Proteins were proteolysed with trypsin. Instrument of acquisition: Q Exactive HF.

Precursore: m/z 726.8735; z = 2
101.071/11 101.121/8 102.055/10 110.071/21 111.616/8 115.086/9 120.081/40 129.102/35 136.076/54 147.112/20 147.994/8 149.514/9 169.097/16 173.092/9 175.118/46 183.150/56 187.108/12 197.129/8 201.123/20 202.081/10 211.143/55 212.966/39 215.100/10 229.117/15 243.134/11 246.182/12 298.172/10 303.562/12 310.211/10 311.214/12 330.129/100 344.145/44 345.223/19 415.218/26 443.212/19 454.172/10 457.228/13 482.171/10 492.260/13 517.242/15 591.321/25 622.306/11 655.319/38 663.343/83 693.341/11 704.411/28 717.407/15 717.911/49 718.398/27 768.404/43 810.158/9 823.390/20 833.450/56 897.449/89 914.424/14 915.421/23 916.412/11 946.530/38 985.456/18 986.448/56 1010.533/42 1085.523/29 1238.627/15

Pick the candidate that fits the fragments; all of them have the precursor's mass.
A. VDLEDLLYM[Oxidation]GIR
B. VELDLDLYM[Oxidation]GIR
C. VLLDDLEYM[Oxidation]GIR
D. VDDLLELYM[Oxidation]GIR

VDDLLELYM[Oxidation]GIR, option D. b and y ion matches: 8 for A, 7 for B, 5 for C and 11 for D.

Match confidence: 99%
Fragment ions: Imm-E = 102.055, Imm-Y = 136.076, y1 = 175.118, a2 = 187.108, b2 = 215.100, b3 = 330.129, DDL internal = 344.145, y3 = 345.223, a4 = 415.218, b4 = 443.212, DDLL internal = 457.228, y4 = 492.260, y5-CH4SO = 591.321, y5 = 655.319, y6-CH4SO = 704.411, y6 = 768.404, y7-CH4SO = 833.450, y7 = 897.449, y8-CH4SO = 946.530, y8 = 1010.533, y10 = 1238.627